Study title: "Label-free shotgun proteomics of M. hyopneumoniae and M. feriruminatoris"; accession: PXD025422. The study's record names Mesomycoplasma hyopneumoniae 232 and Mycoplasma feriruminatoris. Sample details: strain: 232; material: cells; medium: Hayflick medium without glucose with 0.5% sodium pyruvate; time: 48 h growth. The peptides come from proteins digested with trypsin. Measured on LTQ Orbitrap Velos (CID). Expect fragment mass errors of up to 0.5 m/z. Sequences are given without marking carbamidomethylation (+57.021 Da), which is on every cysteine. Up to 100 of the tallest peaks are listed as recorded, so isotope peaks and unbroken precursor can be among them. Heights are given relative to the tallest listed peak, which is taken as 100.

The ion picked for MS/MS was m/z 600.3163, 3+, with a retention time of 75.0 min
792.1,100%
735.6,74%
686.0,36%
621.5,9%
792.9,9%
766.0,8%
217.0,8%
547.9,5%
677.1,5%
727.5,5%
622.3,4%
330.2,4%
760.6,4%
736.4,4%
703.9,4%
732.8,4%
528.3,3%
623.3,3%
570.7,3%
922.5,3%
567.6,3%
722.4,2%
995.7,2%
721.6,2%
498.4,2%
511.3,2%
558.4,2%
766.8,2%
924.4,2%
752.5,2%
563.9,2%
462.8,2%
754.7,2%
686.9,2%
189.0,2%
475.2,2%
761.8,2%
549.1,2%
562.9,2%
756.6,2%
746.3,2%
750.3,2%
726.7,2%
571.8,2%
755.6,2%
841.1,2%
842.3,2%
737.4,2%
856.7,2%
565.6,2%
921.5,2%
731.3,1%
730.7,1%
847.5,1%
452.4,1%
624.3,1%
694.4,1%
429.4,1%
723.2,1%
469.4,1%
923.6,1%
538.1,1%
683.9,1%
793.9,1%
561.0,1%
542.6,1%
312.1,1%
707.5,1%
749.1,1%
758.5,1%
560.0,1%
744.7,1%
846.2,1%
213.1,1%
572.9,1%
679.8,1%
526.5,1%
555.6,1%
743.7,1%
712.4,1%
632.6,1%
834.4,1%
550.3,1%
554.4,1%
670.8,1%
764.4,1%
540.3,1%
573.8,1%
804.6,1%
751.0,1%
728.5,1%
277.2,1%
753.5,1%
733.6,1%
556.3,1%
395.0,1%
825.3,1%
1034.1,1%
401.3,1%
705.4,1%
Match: SEIVEFVAGDQINHLK
Estimated probability: 99%
Calculated monoisotopic mass: 1797.9261 Da | Mass error: +0.5 ppm | Protein's organism: Mesomycoplasma hyopneumoniae
Peak labels: 189.0 = a2+, 217.0 = b2+, 330.2 = b3+, 462.8 = y8++, 498.4 = y9++, 511.3 = y4+, 547.9 = y10++, 558.4 = b5+, 621.5 = y11++, 686.0 = y12++, 735.6 = y13++, 752.5 = y6+, 753.5 = y6+ isotope, 792.1 = y14++, 924.4 = y8+, 995.7 = y9+